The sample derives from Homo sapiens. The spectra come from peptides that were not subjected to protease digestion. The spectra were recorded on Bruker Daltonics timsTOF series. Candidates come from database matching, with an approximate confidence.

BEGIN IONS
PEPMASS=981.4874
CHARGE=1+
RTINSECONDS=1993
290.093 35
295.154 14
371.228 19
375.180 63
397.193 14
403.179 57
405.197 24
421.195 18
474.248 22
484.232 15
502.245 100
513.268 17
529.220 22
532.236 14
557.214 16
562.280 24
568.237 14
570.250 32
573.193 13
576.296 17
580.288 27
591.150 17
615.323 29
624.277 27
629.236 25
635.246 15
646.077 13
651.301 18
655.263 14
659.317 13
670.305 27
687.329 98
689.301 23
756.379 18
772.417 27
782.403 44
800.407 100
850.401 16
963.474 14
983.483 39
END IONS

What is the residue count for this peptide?
9 residues.

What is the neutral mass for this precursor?
The calculation (m/z − 1.00728) × 1 returns 980.480 Da.

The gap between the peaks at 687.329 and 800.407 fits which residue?
The gap equals 113.078 and corresponds to leucine or isoleucine (L/I), which has a residue mass of 113.084.

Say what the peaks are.
b5 = 502.245, b8 = 800.407, b7 = 687.329, a4 = 375.180, b4 = 403.179, b8-H2O = 782.403, b3 = 290.093, b7-NH3 = 670.305, a8 = 772.417, y5-NH3 = 562.280, a5 = 474.248, b5-H2O = 484.232, y2 = 295.154, p-H2O = 963.474

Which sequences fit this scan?
SSDIVGQLY
Match probability: 0.99

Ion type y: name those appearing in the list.
y2.

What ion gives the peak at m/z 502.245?
The ion at m/z 502.245 is b5, corresponding to the first 5 residues (SSDIV), charge 1+.

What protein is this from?
FYVE and coiled-coil domain-containing protein 1 (FYCO1, Q9BQS8), residues 147 to 155.